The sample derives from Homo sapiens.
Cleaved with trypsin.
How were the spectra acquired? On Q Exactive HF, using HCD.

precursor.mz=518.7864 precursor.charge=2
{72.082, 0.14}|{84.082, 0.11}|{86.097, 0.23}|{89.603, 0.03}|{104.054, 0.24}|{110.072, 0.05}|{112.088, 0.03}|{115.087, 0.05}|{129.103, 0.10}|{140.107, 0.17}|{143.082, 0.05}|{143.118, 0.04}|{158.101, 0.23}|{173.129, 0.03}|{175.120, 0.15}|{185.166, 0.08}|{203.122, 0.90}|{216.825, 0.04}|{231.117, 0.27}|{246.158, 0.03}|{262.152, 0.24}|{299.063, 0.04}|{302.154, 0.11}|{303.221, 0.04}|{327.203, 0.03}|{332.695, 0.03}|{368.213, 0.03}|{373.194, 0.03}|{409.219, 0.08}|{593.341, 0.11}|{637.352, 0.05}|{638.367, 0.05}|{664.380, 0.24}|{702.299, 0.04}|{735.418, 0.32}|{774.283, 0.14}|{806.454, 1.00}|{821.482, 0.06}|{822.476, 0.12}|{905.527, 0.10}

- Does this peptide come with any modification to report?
  The answer is yes: propionylation on K6.

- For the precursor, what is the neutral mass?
  Neutral mass: 1035.558 Da; formula: (m/z − 1.00728) × 2.

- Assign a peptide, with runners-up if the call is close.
  1. MVAAAK(prop)YAR - 90%

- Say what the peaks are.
  imm(V) 72.082
imm(M) 104.054
imm(R-NH3) 112.088
internal AA-CO 115.087
internal AA 143.082
y1 175.120
a2 203.122
b2 231.117
y2 246.158
b3 302.154
internal AAK(prop) 327.203
y5^2+ 332.695
y6^2+ 368.213
b4 373.194
y3 409.219
y4 593.341
y5 664.380
y6 735.418
y7 806.454
y8 905.527

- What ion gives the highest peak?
  m/z 806.454 = y7; the last 7 residues (AAAKYAR), charge 1+.

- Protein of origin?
  ATP synthase F(1) complex subunit gamma, mitochondrial (ATP5F1C, P36542), residues 50 to 58.

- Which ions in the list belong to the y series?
  y1, y2, y3, y4, y5, y6, y7 and y8.